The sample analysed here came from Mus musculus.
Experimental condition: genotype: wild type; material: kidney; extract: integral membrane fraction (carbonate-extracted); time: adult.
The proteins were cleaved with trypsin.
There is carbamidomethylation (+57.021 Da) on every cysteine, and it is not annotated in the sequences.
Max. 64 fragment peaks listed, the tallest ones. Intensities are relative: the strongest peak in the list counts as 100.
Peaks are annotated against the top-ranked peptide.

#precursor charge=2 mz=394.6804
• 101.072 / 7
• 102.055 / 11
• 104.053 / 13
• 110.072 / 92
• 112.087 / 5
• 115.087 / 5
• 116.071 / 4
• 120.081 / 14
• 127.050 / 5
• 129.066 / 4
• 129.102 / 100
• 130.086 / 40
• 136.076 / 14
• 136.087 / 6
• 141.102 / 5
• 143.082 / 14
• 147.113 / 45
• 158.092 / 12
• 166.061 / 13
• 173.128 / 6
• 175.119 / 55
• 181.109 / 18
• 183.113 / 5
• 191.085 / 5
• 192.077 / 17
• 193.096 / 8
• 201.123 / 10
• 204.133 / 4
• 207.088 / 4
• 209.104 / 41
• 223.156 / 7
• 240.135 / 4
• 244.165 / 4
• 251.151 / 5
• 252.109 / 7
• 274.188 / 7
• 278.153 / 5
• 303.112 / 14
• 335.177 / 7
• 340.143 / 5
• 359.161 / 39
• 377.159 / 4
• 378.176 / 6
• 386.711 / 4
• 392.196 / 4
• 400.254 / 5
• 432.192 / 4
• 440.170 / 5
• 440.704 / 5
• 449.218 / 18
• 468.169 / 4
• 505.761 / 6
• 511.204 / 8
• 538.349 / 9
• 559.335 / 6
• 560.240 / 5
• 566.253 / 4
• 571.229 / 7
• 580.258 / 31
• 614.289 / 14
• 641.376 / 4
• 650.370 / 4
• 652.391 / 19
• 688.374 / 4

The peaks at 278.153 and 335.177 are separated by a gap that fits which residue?
The observed gap, 57.024, agrees with the residue mass of glycine (G), 57.021.

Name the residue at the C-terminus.
K (lysine).

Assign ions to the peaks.
147.113 [y1], 278.153 [y2], 335.177 [y3], 449.218 [y4], 580.258 [y5], 359.161 [y6^2+], 209.104 [b2], 340.143 [b3], 511.204 [b5], 129.102 [y1-H2O], 130.086 [y1-NH3], 432.192 [y4-NH3], 181.109 [a2], 303.112 [internal MNG], 440.170 [internal HMNG], 104.053 [imm(M)], 110.072 [imm(H)]

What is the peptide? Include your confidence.
AHMNGMK, 99%

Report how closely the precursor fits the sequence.
Using the theoretical m/z of 394.6807, one obtains an error of -0.8 ppm.

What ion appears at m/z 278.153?
The peak at m/z 278.153 belongs to y2, i.e. the last 2 residues (MK), charge 1+.

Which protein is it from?
Solute carrier family 22 member 27 (Slc22a27, Q76M72), residues 303 to 309 (not unique: other genes encoding it, 3).

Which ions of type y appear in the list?
y1, y2, y3, y4, y5 and y6.